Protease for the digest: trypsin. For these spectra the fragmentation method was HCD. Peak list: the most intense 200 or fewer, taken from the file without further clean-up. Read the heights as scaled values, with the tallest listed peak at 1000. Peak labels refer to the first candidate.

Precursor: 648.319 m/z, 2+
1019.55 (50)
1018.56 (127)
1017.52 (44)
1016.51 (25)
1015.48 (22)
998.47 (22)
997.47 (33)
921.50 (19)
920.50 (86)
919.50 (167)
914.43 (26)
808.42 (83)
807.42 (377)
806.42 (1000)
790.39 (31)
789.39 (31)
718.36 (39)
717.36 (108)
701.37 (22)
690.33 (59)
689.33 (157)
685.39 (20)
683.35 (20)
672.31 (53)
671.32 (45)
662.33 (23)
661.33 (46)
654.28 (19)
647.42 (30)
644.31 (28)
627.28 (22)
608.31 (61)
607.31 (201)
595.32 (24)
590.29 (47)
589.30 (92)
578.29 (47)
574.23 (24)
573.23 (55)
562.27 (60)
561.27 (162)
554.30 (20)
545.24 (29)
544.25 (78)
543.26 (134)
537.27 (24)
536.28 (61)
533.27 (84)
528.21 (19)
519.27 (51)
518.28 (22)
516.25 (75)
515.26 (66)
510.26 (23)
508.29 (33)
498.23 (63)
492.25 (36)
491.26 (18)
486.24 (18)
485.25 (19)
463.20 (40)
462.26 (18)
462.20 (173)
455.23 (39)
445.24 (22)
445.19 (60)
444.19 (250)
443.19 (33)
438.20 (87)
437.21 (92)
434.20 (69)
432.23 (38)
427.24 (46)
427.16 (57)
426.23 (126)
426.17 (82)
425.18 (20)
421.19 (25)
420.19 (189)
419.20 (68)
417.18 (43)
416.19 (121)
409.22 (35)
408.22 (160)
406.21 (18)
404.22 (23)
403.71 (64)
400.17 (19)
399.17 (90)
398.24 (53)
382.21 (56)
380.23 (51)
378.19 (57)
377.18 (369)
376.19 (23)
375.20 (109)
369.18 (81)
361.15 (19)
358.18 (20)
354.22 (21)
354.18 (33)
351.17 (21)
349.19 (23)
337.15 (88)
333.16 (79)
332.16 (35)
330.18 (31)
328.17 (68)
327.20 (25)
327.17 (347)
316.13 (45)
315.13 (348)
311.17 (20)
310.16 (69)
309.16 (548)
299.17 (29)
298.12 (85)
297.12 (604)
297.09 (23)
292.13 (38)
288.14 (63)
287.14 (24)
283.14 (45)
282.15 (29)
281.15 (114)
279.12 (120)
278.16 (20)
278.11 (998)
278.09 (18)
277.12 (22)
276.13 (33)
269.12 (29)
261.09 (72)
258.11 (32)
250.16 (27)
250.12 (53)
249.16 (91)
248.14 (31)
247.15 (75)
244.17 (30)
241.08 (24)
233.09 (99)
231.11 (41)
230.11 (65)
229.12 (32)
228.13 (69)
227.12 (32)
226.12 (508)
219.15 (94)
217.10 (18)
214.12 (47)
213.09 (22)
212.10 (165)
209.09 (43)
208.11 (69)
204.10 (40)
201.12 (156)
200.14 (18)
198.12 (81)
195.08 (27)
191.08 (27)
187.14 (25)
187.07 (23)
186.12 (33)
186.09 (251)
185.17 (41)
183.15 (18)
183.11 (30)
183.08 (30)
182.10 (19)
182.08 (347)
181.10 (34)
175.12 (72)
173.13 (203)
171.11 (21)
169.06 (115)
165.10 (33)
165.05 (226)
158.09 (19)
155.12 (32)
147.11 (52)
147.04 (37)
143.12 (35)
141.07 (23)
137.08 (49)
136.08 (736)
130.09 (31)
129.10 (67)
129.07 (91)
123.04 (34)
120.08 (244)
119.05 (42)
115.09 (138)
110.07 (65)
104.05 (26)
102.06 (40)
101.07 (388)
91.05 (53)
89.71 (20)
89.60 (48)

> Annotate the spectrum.
y1 +Y at 182.08 | y2 +V at 281.15 | y5 +PQT at 607.31 | b2 +EG at 187.07 | b3 +Q at 315.13 | b4 +F at 462.20 | b5 +V at 561.27 | b6 +Q at 689.33 | b9 +PQT at 1015.48 | y4-H2O at 492.25 | y5-H2O at 589.30 | y6-H2O at 717.36 | b2-H2O at 169.06 | b3-H2O at 297.12 | b4-H2O at 444.19 | b5-H2O at 543.26 | b6-H2O at 671.32 | b6-NH3 at 672.31 | b9-H2O at 997.47 | a1 at 102.06 | a3 at 287.14 | a4 at 434.20 | a5 at 533.27 | a6 at 661.33 | internal-PQT-H2O at 309.16 | internal-PQT at 327.17 | internal-GQF at 333.16 | internal-QPQ at 354.18 | internal-QFV at 375.20 | internal-PQTV at 426.23 | internal-GQFV at 432.23 | internal-QPQT at 455.23 | immonium Q at 101.07 | immonium F at 120.08 | immonium Y at 136.08 | immonium Y+i at 137.08 | y1+i at 183.08 | y2+i at 282.15 | b3-H2O+i at 298.12 | b3+i at 316.13 | internal-PQT+i at 328.17 | internal-PQTV+i at 427.24 | b4-H2O+i at 445.19 | b4+i at 463.20 | b5+i at 562.27 | y5+i at 608.31 | a6+i at 662.33 | b6+i at 690.33 | y6-H2O+i at 718.36 | b9-H2O+i at 998.47

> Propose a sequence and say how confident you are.
- EGQFVQPQTVY | confident